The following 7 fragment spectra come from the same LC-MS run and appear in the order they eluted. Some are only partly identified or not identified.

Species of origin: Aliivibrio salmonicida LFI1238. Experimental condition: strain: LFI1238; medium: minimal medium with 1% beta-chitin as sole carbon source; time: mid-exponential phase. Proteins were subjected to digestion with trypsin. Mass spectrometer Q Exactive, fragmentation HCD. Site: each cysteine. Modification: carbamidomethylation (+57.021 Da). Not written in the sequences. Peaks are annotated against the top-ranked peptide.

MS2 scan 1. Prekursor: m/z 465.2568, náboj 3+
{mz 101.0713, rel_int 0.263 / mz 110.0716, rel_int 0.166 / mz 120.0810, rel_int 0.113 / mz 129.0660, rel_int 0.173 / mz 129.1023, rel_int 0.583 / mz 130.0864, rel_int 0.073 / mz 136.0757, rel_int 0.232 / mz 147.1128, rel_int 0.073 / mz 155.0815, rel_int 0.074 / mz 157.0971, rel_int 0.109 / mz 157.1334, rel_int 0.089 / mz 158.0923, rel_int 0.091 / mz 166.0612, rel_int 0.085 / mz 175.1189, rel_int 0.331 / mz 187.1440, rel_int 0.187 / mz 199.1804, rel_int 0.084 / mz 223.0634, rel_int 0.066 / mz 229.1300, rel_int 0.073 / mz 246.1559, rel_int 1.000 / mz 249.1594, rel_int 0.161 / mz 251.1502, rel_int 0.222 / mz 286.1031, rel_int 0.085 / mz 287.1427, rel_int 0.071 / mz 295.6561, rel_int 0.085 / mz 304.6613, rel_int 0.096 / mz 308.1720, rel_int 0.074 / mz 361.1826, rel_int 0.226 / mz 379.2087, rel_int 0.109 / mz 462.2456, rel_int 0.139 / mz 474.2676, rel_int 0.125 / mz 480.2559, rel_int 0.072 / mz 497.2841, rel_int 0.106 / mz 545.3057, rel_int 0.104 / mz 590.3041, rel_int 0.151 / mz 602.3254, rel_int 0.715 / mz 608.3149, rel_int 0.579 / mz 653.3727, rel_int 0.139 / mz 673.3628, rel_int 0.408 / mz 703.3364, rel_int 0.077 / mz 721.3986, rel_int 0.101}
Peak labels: 175.1189 [y1 +R], 246.1559 [y2 +A], 361.1826 [y3 +D], 474.2676 [y4 +I], 545.3057 [y5 +A], 602.3254 [y6 +G], 673.3628 [y7 +A], 251.1502 [b2 +IH], 308.1720 [b3 +G], 379.2087 [b4 +A], 480.2559 [b5 +T], 608.3149 [b6 +Q], 304.6613 [b6++], 721.3986 [b7 +I], 158.0923 [y1-NH3], 229.1300 [y2-NH3], 462.2456 [b5-H2O], 590.3041 [b6-H2O], 295.6561 [b6-H2O++], 129.0660 [internal-GA], 101.0713 [Q immonium], 110.0716 [H immonium]
Peptide: IHGATQIAGAIDAR [very high]
Precursor neutral mass: 1392.749 Da
Stretches of unproven order: I1-H2

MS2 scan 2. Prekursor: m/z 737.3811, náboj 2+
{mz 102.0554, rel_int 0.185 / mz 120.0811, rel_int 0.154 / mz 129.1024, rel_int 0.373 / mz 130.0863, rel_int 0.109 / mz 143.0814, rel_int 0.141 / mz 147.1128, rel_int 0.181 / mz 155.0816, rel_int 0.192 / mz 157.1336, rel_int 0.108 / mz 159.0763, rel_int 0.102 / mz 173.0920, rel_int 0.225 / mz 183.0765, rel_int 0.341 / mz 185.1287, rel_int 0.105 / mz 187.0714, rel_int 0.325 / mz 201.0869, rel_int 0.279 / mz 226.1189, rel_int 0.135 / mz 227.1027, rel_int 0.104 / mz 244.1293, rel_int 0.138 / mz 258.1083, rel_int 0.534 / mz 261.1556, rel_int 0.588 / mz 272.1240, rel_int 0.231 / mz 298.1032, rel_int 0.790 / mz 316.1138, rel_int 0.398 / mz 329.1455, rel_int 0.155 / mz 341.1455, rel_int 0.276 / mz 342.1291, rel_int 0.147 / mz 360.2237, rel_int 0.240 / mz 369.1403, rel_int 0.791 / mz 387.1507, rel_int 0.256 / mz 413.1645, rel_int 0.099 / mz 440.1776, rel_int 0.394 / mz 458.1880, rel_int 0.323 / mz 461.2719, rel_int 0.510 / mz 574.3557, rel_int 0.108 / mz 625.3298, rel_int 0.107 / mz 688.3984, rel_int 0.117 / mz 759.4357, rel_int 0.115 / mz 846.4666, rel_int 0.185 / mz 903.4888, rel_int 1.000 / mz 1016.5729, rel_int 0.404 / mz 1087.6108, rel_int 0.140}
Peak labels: 147.1128 [y1 +K], 261.1556 [y2 +N], 360.2237 [y3 +V], 461.2719 [y4 +T], 574.3557 [y5 +I], 688.3984 [y6 +N], 759.4357 [y7 +A], 846.4666 [y8 +S], 903.4888 [y9 +G], 1016.5729 [y10 +L], 1087.6108 [y11 +A], 201.0869 [b2 +EA], 316.1138 [b3 +D], 387.1507 [b4 +A], 458.1880 [b5 +A], 129.1024 [y1-H2O], 130.0863 [y1-NH3], 244.1293 [y2-NH3], 183.0765 [b2-H2O], 298.1032 [b3-H2O], 369.1403 [b4-H2O], 440.1776 [b5-H2O], 102.0554 [a1], 173.0920 [a2], 143.0814 [internal-AA], 157.1336 [internal-AL-CO], 159.0763 [internal-SA], 185.1287 [internal-AL], 187.0714 [internal-AD], 258.1083 [internal-ADA], 329.1455 [internal-ADAA]
Peptide: EADAALGSANITVNK [very high]
Precursor neutral mass: 1472.748 Da
Stretches of unproven order: E1-A2

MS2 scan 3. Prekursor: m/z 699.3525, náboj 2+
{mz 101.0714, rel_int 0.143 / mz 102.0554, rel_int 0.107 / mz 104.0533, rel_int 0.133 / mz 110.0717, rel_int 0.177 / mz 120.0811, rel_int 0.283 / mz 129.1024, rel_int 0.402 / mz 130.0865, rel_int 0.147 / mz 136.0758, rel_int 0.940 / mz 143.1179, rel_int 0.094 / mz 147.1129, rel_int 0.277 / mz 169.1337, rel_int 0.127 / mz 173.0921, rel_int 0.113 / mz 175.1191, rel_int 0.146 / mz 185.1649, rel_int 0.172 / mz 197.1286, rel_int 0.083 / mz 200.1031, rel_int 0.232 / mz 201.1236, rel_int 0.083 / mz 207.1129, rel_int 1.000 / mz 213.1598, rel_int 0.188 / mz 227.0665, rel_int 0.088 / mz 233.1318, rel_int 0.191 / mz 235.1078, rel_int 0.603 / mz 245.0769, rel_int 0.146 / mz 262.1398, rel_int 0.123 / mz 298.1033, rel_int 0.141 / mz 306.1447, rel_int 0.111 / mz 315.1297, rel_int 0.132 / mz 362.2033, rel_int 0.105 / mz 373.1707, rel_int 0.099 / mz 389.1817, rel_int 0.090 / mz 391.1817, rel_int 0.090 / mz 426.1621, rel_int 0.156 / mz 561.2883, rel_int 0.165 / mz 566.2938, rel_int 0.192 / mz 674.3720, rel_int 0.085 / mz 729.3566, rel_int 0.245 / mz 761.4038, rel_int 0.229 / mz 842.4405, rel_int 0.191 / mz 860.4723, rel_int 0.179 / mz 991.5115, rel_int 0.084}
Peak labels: 147.1129 [y1 +K], 262.1398 [y2 +D], 391.1817 [y3 +E], 561.2883 [y5 +GI], 674.3720 [y6 +L], 761.4038 [y7 +S], 860.4723 [y8 +V], 991.5115 [y9 +M], 235.1078 [b2 +AY], 306.1447 [b3 +A], 129.1024 [y1-H2O], 130.0865 [y1-NH3], 373.1707 [y3-H2O], 389.1817 [b4-H2O], 207.1129 [a2], 173.0921 [internal-AT], 201.1236 [internal-SL], 227.0665 [internal-ED-H2O], 245.0769 [internal-ED], 102.0554 [E immonium], 104.0533 [M immonium], 136.0758 [Y immonium]
Peptide: AYATMVSLGIEDK [very high]
Precursor neutral mass: 1396.690 Da
Stretches of unproven order: A1-Y2, G9-I10

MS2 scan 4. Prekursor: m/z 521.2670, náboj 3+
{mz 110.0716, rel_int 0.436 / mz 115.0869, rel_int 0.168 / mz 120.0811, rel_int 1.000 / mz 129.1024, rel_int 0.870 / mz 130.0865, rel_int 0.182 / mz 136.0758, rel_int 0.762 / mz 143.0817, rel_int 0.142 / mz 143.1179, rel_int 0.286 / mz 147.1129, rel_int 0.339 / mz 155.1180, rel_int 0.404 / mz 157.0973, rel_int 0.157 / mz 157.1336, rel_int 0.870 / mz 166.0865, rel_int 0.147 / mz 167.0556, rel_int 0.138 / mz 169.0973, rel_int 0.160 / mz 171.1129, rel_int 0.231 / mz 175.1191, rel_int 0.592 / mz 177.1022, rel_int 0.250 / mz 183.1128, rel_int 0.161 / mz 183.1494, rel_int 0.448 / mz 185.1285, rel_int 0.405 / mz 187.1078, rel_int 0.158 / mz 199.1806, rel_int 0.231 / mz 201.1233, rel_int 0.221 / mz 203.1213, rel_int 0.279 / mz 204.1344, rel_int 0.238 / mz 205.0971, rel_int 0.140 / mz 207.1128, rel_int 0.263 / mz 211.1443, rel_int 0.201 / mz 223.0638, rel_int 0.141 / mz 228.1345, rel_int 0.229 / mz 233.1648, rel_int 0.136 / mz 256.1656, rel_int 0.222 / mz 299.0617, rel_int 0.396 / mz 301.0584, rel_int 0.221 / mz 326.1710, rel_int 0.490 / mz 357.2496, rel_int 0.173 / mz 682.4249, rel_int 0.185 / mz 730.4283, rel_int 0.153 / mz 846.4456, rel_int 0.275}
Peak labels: 175.1191 [y1 +R], 730.4283 [y6], 203.1213 [a2]
Peptide: VMPLDM(ox)EPTMLLR [low] or VM(ox)PLDMEPTMLLR [very low]
Same sequence; the site is what is uncertain.
Precursor neutral mass: 1560.779 Da

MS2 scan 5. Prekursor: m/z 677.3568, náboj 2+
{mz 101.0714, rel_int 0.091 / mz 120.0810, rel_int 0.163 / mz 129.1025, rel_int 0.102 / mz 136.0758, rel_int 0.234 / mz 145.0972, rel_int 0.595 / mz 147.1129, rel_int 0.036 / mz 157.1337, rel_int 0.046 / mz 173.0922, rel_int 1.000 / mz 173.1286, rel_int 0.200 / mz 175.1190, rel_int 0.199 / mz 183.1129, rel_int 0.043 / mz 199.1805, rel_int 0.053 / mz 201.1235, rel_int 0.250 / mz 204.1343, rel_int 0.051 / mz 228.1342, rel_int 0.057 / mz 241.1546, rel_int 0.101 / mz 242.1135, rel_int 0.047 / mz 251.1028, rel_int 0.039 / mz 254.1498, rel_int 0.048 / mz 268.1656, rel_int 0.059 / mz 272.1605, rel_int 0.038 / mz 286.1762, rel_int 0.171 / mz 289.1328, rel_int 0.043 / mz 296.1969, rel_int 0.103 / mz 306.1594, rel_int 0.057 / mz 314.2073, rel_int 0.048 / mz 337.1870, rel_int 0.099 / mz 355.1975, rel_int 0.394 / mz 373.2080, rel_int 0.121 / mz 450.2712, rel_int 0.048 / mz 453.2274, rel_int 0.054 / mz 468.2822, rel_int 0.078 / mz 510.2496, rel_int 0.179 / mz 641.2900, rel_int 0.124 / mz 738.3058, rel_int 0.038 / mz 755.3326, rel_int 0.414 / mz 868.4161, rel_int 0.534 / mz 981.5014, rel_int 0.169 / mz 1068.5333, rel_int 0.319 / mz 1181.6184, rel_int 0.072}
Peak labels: 175.1190 [y1 +R], 306.1594 [y2 +M], 453.2274 [y3 +F], 510.2496 [y4 +G], 641.2900 [y5 +M], 755.3326 [y6 +N], 868.4161 [y7 +L], 981.5014 [y8 +I], 1068.5333 [y9 +S], 1181.6184 [y10 +L], 173.0922 [b2 +TA], 286.1762 [b3 +L], 373.2080 [b4 +S], 289.1328 [y2-NH3], 738.3058 [y6-NH3], 268.1656 [b3-H2O], 355.1975 [b4-H2O], 468.2822 [b5-H2O], 145.0972 [a2], 173.1286 [internal-LS-CO], 183.1129 [internal-LS-H2O], 201.1235 [internal-LS], 228.1342 [internal-LN], 254.1498 [internal-ALS-H2O], 272.1605 [internal-ALS], 296.1969 [internal-LSI-H2O], 314.2073 [internal-LSI], 120.0810 [F immonium]
Peptide: TALSILNMGFMR [very high]
Precursor neutral mass: 1352.699 Da
Stretches of unproven order: T1-A2

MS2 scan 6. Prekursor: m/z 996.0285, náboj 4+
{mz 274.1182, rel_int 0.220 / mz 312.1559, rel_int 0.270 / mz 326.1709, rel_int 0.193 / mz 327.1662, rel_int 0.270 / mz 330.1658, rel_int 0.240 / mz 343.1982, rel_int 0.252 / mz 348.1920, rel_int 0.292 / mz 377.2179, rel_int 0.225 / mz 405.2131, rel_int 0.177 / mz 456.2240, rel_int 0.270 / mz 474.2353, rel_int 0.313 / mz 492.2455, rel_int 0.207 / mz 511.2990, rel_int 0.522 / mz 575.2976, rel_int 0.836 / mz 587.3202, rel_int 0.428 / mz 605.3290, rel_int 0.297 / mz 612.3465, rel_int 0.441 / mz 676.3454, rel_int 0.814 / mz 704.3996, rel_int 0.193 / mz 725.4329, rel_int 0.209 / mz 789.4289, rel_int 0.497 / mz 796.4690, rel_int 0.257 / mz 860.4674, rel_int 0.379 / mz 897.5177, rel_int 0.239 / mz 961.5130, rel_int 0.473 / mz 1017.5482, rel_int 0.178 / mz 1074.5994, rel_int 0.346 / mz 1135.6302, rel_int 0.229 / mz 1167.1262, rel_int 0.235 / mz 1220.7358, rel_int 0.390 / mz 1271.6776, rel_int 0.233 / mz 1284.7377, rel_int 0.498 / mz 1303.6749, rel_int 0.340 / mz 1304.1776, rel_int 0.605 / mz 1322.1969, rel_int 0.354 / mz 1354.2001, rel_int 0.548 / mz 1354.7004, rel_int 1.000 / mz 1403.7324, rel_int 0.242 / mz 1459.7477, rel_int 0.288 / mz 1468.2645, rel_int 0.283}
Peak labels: 575.2976 [y5], 676.3454 [y6 +T], 789.4289 [y7 +I], 860.4674 [y8 +A], 961.5130 [y9 +T], 1074.5994 [y10 +L], 1284.7377 [y12 +PL], 1017.5482 [y19++], 1167.1262 [y22++ +GEL], 1303.6749 [y25++ +GSE], 1354.2001 [y26++ +T], 1403.7324 [y27++ +V], 348.1920 [b3 +SLF], 492.2455 [b5 +SG], 605.3290 [b6 +L], 704.3996 [b7 +V], 511.2990 [y5-CH4SO], 612.3465 [y6-CH4SO], 330.1658 [y6-NH3++], 725.4329 [y7-CH4SO], 796.4690 [y8-CH4SO], 897.5177 [y9-CH4SO], 1220.7358 [y12-CH4SO], 1271.6776 [y25-CH4SO++], 1322.1969 [y26-CH4SO++], 474.2353 [b5-H2O], 587.3202 [b6-H2O], 343.1982 [internal-TIQ], 405.2131 [internal-LFSG], 1304.1776 [y25++ isotope], 1354.7004 [y26++ isotope]
Peptide: SLFSGLVETIQVTGSEGELGIFHGHTPLLTAITPGM(ox)VR [high]
Precursor neutral mass: 3980.085 Da
Stretches of unproven order: S1-F3, S4-G5, E8-Q11, G14-E16, G17-L19, G20-T26, P27-L28, P34-R38

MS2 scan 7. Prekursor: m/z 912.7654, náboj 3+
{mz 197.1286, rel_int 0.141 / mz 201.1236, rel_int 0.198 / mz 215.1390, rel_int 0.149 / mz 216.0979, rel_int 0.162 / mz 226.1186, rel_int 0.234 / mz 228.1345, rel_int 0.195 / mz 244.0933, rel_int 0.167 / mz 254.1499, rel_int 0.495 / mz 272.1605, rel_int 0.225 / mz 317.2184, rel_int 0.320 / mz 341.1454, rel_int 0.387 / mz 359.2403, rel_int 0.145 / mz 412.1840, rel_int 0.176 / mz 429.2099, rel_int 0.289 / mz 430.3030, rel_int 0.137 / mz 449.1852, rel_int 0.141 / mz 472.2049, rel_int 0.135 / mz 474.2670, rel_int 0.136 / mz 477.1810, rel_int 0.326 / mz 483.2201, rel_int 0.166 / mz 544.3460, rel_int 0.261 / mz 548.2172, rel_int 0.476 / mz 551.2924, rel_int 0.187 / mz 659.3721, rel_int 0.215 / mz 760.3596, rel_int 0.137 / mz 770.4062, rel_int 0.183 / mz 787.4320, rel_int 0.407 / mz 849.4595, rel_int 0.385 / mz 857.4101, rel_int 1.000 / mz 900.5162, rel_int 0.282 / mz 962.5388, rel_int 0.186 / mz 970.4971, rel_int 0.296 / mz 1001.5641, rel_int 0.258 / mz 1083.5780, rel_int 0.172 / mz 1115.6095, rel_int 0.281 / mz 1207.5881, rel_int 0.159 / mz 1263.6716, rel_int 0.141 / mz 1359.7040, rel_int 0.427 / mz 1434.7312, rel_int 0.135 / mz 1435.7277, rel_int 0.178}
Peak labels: 551.2924 [y4], 849.4595 [y7 +GQL], 962.5388 [y8 +L], 1359.7040 [y12], 477.1810 [b4], 548.2172 [b5 +A], 449.1852 [a4]
Peptide: (pyro)-QMAYAM(ox)SLPQDAAPDNALGQLFTQR [high]
Precursor neutral mass: 2735.274 Da
Stretches of unproven order: Q1-Y4, M6-A13, P14-A17, G19-L21, F22-R25